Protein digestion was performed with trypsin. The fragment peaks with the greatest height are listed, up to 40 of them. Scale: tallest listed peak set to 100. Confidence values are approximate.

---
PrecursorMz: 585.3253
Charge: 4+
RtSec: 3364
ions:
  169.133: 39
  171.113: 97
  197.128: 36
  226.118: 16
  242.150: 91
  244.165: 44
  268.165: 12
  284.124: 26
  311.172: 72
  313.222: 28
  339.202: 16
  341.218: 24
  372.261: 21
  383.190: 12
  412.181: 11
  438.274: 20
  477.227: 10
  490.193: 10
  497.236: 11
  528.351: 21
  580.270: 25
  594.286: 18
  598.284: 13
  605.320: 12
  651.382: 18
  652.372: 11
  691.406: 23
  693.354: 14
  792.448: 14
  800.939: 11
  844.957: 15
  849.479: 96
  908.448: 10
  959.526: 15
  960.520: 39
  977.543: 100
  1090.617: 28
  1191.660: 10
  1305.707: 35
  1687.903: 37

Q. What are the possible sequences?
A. AVAVPVNPADVNTIQGTYGVKPK, near certain, 99%

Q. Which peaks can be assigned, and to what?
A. 977.543 y9; 171.113 b2; 849.479 y8; 242.150 b3; 311.172 PVN internal; 244.165 y2; 169.133 VP-CO internal; 960.520 y9-NH3; 1687.903 y16; 197.128 VP internal; 1305.707 y12; 1090.617 y10; 313.222 a4; 284.124 PAD internal; 341.218 b4; 691.406 y6; 528.351 y5; 372.261 y3; 438.274 b5; 594.286 PVNPAD internal; 651.382 b7; 959.526 y9-H2O; 792.448 y7; 598.284 PADVNT internal; 383.190 PADV internal; 268.165 AVP internal; 497.236 PADVN internal; 1191.660 y11

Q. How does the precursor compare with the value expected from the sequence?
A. Since the calculated m/z is 585.3246, the error works out to +1.2 ppm.

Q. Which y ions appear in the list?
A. y2, y3, y5, y6, y7, y8, y9, y10, y11, y12 and y16.